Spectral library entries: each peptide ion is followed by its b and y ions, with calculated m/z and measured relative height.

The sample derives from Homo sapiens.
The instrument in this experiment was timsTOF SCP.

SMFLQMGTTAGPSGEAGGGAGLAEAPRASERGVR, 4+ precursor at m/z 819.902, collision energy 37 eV
• 219.080 → 40.6 <b2>;
• 366.148 → 100.0 <b3>;
• 479.232 → 62.5 <b4>;
• 487.310 → 29.7 <y4>;
• 549.810 → 46.9 <y10^2>;
• 607.291 → 32.8 <b5>;
• 649.850 → 62.5 <y12^2>;
• 706.392 → 27.3 <y13^2>;
• 734.903 → 60.2 <y14^2>;
• 738.331 → 30.5 <b6>;
• 770.421 → 46.1 <y15^2>;
• 774.422 → 33.6 <y7>;
• 795.353 → 32.0 <b7>;
• 798.932 → 18.8 <y16^2>;
• 827.443 → 76.6 <y17^2>;
• 855.953 → 22.7 <y18^2>;
• 891.472 → 7.0 <y19^2>;
• 896.400 → 18.0 <b8>;
• 955.993 → 49.2 <y20^2>;
• 1028.020 → 41.4 <y22^2>;
• 1068.485 → 7.8 <b10>;
• 1105.057 → 37.5 <y24^2>

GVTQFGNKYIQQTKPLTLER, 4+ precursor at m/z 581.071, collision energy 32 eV
• 258.145 → 35.6 <b3>;
• 304.162 → 9.9 <y2>;
• 364.719 → 19.7 <y6^2>;
• 386.203 → 26.2 <b4>;
• 417.246 → 21.9 <y3>;
• 428.766 → 27.5 <y7^2>;
• 479.290 → 33.5 <y8^2>;
• 518.293 → 23.2 <y4>;
• 533.272 → 24.0 <b5>;
• 543.319 → 36.1 <y9^2>;
• 607.349 → 18.0 <y10^2>;
• 631.377 → 20.6 <y5>;
• 663.891 → 18.5 <y11^2>;
• 704.336 → 8.2 <b7>;
• 728.430 → 100.0 <y6>;
• 733.375 → 44.2 <b13^2>;
• 745.422 → 33.5 <y12^2>;
• 809.470 → 6.0 <y13^2>;
• 856.525 → 15.0 <y7>;
• 895.002 → 10.7 <y15^2>;
• 957.573 → 26.6 <y8>;
• 968.536 → 3.9 <y16^2>;
• 1009.557 → 27.5 <b18^2>;
• 1085.631 → 26.6 <y9>;
• 1213.690 → 12.0 <y10>

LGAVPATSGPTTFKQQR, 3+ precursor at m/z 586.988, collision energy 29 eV
• 242.150 → 24.5 <b3>;
• 341.218 → 26.6 <b4>;
• 431.236 → 24.1 <y3>;
• 503.277 → 26.3 <y8^2>;
• 509.308 → 23.7 <b6>;
• 531.788 → 13.3 <y9^2>;
• 559.331 → 21.9 <y4>;
• 575.304 → 14.4 <y10^2>;
• 625.828 → 29.1 <y11^2>;
• 661.347 → 28.4 <y12^2>;
• 706.399 → 21.2 <y5>;
• 709.873 → 100.0 <y13^2>;
• 759.407 → 32.4 <y14^2>;
• 807.447 → 32.4 <y6>;
• 823.436 → 18.3 <y16^2>;
• 908.495 → 16.6 <y7>;
• 1005.548 → 21.9 <y8>;
• 1053.557 → 3.2 <b12>;
• 1062.569 → 12.6 <y9>;
• 1149.601 → 9.4 <y10>;
• 1250.649 → 17.6 <y11>;
• 1321.686 → 14.7 <y12>

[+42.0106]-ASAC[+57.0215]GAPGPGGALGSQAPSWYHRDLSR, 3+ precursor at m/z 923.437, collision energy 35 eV
• 272.124 → 100.0 <b3>;
• 432.155 → 28.7 <b4>;
• 489.176 → 36.9 <b5>;
• 560.213 → 72.1 <b6>;
• 830.403 → 19.7 <y14^2>;
• 922.464 → 81.2 <y16^2>;
• 1056.522 → 35.3 <y20^2>;
• 1105.048 → 47.5 <y21^2>

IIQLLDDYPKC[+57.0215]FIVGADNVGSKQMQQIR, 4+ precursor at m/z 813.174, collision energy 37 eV
• 227.175 → 28.0 <b2>;
• 338.184 → 12.9 <y5^2>;
• 355.234 → 100.0 <b3>;
• 416.262 → 15.1 <y3>;
• 468.318 → 37.3 <b4>;
• 538.287 → 20.4 <y9^2>;
• 544.320 → 24.0 <y4>;
• 581.402 → 18.6 <b5>;
• 587.822 → 20.8 <y10^2>;
• 644.843 → 12.2 <y11^2>;
• 675.361 → 16.8 <y5>;
• 696.429 → 10.8 <b6>;
• 702.357 → 8.6 <y12^2>;
• 737.875 → 3.2 <y13^2>;
• 766.386 → 16.8 <y14^2>;
• 803.419 → 13.3 <y6>;
• 815.920 → 32.3 <y15^2>;
• 872.462 → 15.8 <y16^2>;
• 888.474 → 16.5 <b15^2>;
• 931.514 → 8.6 <y7>;
• 945.996 → 11.8 <y17^2>;
• 974.519 → 4.7 <b8>;
• 1018.546 → 17.2 <y8>;
• 1026.012 → 7.5 <y18^2>;
• 1071.572 → 11.5 <b9>;
• 1075.568 → 14.3 <y9>;
• 1090.059 → 20.4 <y19^2>;
• 1138.586 → 23.7 <y20^2>;
• 1174.636 → 10.8 <y10>;
• 1417.714 → 20.8 <b25^2>

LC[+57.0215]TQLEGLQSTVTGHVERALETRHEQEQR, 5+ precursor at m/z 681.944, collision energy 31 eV
• 274.122 → 100.0 <b2>;
• 303.178 → 52.5 <y2>;
• 375.170 → 27.5 <b3>;
• 503.228 → 58.7 <b4>;
• 542.268 → 88.8 <y8^2>;
• 560.279 → 11.2 <y4>;
• 616.312 → 56.2 <b5>;
• 689.321 → 25.0 <y5>;
• 745.355 → 41.3 <b6>;
• 802.376 → 11.2 <b7>;
• 1083.529 → 58.7 <y8>

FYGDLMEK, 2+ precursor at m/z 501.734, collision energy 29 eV
• 276.155 → 72.2 <y2>;
• 311.139 → 34.8 <b2>;
• 407.196 → 69.0 <y3>;
• 520.280 → 8.9 <y4>;
• 635.307 → 36.7 <y5>;
• 692.328 → 100.0 <y6>;
• 855.392 → 55.1 <y7>;
• 856.355 → 26.6 <b7>

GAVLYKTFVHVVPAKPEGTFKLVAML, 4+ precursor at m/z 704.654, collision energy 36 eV
• 228.134 → 57.6 <b3>;
• 263.142 → 75.4 <y2>;
• 341.218 → 65.2 <b4>;
• 504.282 → 70.4 <b5>;
• 558.814 → 76.3 <b10^2>;
• 603.334 → 35.6 <y11^2>;
• 608.348 → 95.8 <b11^2>;
• 632.377 → 84.8 <b6>;
• 657.882 → 100.0 <b12^2>;
• 667.381 → 31.3 <y12^2>;
• 702.900 → 64.4 <y13^2>;
• 706.408 → 44.9 <b13^2>;
• 733.424 → 39.8 <b7>;
• 751.426 → 46.6 <y14^2>;
• 805.974 → 28.0 <b15^2>;
• 821.495 → 7.6 <y7>;
• 850.494 → 55.9 <y16^2>;
• 880.493 → 33.9 <b8>;
• 922.543 → 23.7 <y8>;
• 947.533 → 24.6 <b18^2>;
• 979.561 → 45.8 <b9>;
• 979.565 → 48.3 <y9>;
• 1116.620 → 15.3 <b10>

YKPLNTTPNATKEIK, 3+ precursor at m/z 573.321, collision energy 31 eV
• 260.197 → 30.7 <y2>;
• 292.166 → 40.0 <b2>;
• 359.200 → 32.0 <b6^2>;
• 389.239 → 32.0 <y3>;
• 402.235 → 42.7 <y7^2>;
• 450.761 → 100.0 <y8^2>;
• 458.250 → 33.3 <b8^2>;
• 517.334 → 38.0 <y4>;
• 616.345 → 14.7 <b5>;
• 618.382 → 12.0 <y5>;
• 665.372 → 29.3 <y12^2>;
• 689.419 → 27.3 <y6>;
• 713.899 → 36.7 <y13^2>;
• 717.393 → 6.0 <b6>;
• 803.462 → 44.7 <y7>;
• 818.441 → 40.7 <b7>;
• 900.515 → 36.7 <y8>;
• 1001.563 → 30.0 <y9>